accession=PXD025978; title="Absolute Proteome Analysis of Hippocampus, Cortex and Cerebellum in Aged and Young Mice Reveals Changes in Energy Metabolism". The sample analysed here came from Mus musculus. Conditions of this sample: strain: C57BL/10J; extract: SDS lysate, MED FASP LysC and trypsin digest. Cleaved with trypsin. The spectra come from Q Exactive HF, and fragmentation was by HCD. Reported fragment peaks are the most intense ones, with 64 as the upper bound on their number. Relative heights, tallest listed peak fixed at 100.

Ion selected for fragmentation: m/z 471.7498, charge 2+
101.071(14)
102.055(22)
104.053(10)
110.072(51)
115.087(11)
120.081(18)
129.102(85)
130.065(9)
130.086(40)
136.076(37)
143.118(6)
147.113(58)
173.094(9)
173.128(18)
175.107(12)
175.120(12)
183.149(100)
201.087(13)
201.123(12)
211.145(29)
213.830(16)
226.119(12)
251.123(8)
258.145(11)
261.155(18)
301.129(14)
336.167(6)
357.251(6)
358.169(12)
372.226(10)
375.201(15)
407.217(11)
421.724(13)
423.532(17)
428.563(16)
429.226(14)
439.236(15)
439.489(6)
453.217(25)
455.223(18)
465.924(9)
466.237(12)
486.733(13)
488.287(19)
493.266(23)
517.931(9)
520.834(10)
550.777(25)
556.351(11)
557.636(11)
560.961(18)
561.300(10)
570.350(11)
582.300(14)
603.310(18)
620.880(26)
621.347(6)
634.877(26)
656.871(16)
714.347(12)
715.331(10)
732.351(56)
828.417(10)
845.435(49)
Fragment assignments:
147.113 y1
261.155 y2
375.201 y3
488.287 y4
603.310 y5
732.351 y6
845.435 y7
211.145 b2
129.102 y1-H2O
130.086 y1-NH3
358.169 y3-NH3
714.347 y6-H2O
715.331 y6-NH3
828.417 y7-NH3
183.149 a2
102.055 imm E
Putative peptide: PLEDLNNK (prob. 99%)
Molecular formula: C40H67N11O15
Mass error: +3.4 ppm
Bonds covered: 7 of 7
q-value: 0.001
Protein: Sodium channel protein type 2 subunit alpha (Scn2a, B1AWN6)
Position in protein: 1042-1049
Taxon: Mus musculus
Precursor neutral mass: 941.485 Da